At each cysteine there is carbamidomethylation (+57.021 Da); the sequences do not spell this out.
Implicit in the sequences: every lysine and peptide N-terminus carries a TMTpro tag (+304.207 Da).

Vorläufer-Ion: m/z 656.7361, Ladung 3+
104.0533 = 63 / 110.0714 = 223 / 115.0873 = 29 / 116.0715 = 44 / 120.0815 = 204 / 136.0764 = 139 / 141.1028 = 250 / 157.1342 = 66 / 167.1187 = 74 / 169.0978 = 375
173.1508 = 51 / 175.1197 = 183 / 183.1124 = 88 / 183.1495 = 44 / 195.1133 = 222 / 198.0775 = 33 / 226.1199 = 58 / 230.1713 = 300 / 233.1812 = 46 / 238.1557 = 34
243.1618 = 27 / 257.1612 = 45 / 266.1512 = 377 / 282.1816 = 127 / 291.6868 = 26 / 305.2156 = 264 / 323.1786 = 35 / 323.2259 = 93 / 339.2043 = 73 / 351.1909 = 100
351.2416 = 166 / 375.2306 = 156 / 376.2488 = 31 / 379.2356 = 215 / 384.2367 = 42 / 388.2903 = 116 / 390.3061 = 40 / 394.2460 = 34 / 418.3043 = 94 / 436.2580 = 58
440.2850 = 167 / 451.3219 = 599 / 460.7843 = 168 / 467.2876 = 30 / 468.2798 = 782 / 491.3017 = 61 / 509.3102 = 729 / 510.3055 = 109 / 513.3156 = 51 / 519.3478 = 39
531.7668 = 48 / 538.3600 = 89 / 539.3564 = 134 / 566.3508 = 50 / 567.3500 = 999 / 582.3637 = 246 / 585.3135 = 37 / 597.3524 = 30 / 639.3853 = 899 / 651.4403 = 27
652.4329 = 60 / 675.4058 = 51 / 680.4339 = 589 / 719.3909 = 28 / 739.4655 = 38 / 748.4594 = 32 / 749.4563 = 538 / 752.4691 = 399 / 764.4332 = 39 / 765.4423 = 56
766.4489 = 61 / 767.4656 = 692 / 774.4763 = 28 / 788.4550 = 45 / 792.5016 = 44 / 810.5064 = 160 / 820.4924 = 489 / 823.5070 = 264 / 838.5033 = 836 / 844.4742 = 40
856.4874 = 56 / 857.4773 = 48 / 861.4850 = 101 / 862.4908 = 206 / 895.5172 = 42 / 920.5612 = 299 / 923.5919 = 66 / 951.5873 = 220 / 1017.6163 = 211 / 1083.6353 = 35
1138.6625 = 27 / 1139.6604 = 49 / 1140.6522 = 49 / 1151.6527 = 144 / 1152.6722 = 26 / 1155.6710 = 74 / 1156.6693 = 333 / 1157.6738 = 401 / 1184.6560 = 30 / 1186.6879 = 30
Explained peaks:
m/z 451.3219: y1 +K
m/z 582.3637: y2 +M
m/z 291.6868: y2(2+)
m/z 639.3853: y3 +G
m/z 752.4691: y4 +L
m/z 823.5070: y5 +A
m/z 920.5612: y6 +P
m/z 460.7843: y6(2+)
m/z 1017.6163: y7 +P
m/z 509.3102: y7(2+)
m/z 468.2798: b1 +Y
m/z 567.3500: b2 +V
m/z 680.4339: b3 +I
m/z 767.4656: b4 +S
m/z 838.5033: b5 +A
m/z 951.5873: b6 +I
m/z 749.4563: b4-18
m/z 820.4924: b5-18
m/z 440.2850: a1
m/z 539.3564: a2
m/z 652.4329: a3
m/z 810.5064: a5
m/z 923.5919: a6
m/z 141.1028: int PA-28
m/z 167.1187: int PP-28
m/z 169.0978: int PA
m/z 195.1133: int PP
m/z 266.1512: int PPA
m/z 282.1816: int AIP
m/z 339.2043: int PALG
m/z 379.2356: int AIPP
m/z 436.2580: int PPALG
m/z 104.0533: immonium M
m/z 136.0764: immonium Y
m/z 305.2156: intact tag
Putative peptide: YVISAIPPALGMK (0.99)
Modifications: only the fixed ones
Precursor error: +4.6 ppm
Protein: Amine oxidase [flavin-containing] B (Maob, Q8BW75)
Neutral mass: 1967.186 Da
Residues whose order the peaks leave open: none

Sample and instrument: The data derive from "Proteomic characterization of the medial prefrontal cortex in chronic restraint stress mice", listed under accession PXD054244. Species sampled: Mus musculus. Experimental condition: material: medial prefrontal cortex. Cleavage enzyme: trypsin. MS/MS acquired on Orbitrap Fusion Lumos.